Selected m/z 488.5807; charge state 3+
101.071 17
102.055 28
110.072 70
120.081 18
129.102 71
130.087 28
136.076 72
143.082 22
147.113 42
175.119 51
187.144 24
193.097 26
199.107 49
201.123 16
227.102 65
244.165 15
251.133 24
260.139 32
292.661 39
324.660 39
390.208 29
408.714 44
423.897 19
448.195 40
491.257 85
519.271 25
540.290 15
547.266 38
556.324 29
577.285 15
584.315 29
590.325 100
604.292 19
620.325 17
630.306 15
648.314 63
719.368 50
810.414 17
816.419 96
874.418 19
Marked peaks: 175.119: y1, 390.208: y3, 491.257: y4, 590.325: y5, 719.368: y6, 816.419: y7, 408.714: y7^2, 448.195: b4, 547.266: b5, 648.314: b6, 324.660: b6^2, 584.315: b6-64, 630.306: b6-18, 810.414: b8-64, 519.271: a5, 199.107: TP internal, 201.123: VT internal, 227.102: PE internal, 102.055: imm. E
Best candidate: RGM[Oxidation]SVTPEVTTNR (0.99)
Molecular formula: C58H102N20O22S; Monoisotopic mass: 1462.7198 Da; Precursor mass error: +0.3 ppm; Explained intensity: 58%; Cleavages seen: 8 of 12; Source protein: Cornetto, isoform C (corn, Q8IQ73); Taxon: Drosophila melanogaster; Measured neutral mass: 1462.720 Da

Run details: The origin of the sample is Drosophila melanogaster. The proteins underwent trypsin digestion. Measured on Q Exactive (HCD).